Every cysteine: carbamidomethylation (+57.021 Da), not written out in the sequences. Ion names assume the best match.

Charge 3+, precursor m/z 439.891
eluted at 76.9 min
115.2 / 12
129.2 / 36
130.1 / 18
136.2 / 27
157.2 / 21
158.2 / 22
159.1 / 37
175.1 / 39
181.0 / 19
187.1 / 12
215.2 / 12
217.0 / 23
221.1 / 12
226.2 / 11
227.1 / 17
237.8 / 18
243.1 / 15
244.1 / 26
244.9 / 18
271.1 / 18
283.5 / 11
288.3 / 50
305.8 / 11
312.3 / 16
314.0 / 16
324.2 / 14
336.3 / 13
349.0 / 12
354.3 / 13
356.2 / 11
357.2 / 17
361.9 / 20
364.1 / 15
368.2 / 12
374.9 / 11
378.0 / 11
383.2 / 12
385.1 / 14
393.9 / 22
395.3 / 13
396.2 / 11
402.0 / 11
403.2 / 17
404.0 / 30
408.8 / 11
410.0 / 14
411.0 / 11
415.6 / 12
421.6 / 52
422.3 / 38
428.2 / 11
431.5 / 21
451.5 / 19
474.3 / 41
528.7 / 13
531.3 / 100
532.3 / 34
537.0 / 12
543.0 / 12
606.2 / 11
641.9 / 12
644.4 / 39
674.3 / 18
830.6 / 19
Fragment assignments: y4 at 531.3, y2 at 288.3, y3 at 474.3, y1 at 175.1, y5 at 644.4, Imm-W at 159.1, y4 iso1 at 532.3, y6 at 830.6, b5 at 674.3, y3^2 at 237.8, b2-H2O at 227.1
Proposed peptide: DEDKWLGWLR (0.99)
Modified residues: none
Elemental formula: C61H88N16O17
Calculated monoisotopic mass: 1316.6513 Da
Cleavages seen: 6 of 9
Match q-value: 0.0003
Organism: Methylorubrum extorquens
Neutral mass: 1316.651 Da

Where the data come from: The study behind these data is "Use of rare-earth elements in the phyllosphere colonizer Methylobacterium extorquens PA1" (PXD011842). Sample species: Methylorubrum extorquens PA1. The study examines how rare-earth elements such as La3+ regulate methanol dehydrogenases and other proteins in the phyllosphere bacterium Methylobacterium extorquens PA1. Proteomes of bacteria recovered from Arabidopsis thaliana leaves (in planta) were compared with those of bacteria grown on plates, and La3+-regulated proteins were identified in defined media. Experimental condition: strain: PA1; material: bacterial cells. The digesting enzyme was trypsin. Spectra from Orbitrap Fusion, fragmentation method HCD. MS2 resolution: low (0.5 m/z tolerance).